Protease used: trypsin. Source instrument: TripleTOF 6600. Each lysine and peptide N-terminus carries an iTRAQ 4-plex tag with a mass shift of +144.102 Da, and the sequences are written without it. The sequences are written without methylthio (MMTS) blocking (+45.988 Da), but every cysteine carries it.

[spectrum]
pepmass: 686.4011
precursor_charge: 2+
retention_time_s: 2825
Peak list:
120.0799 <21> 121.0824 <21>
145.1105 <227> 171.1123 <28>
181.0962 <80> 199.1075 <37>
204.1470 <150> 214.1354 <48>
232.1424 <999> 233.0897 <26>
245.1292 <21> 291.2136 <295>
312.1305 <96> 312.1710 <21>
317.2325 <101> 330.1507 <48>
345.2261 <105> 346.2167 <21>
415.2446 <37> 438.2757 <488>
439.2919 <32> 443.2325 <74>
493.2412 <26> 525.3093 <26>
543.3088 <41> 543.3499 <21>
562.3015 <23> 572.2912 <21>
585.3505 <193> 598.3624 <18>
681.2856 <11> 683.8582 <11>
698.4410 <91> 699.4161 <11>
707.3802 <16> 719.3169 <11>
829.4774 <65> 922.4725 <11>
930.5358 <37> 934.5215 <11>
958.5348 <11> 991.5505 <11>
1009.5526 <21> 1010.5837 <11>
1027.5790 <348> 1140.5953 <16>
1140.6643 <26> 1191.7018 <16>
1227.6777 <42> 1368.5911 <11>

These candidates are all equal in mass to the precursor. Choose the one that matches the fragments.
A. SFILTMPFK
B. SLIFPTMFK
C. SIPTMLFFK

C
Matched b and y ions stand at 5 for A, 7 for B and 12 for C.

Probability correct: 0.99
Matched peaks: 120.0799 immonium F | 145.1105 cleaved tag | 171.1123 internal PT-CO | 181.0962 internal PT-H2O | 199.1075 internal PT | 204.1470 a(1) | 232.1424 b(1) | 291.2136 y(1) | 317.2325 a(2) | 330.1507 internal PTM | 345.2261 b(2) | 415.2446 y(5)++ | 438.2757 y(2) | 443.2325 internal IPTM | 525.3093 b(4)-H2O | 585.3505 y(3) | 698.4410 y(4) | 829.4774 y(5) | 930.5358 y(6) | 934.5215 b(7) | 1009.5526 y(7)-H2O | 1027.5790 y(7) | 1140.6643 y(8)